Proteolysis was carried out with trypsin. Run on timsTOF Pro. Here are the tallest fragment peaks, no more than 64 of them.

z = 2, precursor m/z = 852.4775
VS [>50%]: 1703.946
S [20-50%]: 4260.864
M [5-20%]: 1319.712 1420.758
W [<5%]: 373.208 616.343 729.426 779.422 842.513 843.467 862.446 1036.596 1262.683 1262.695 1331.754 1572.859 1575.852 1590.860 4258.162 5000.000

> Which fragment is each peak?
m/z 373.208: y3+
m/z 616.343: y5+
m/z 729.426: y6+
m/z 842.513: y7+
m/z 1036.596: y9+
m/z 1262.683: y11+
m/z 1319.712: y12+
m/z 1420.758: y13+
m/z 1590.860: y15+
m/z 862.446: b9+
m/z 1331.754: b13+
m/z 779.422: b15++
m/z 1572.859: y15-H2O+
m/z 843.467: prec-H2O++
m/z 1703.946: prec+

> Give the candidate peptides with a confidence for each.
LGITGPEGHLLSRPEK
Confidence: 0.99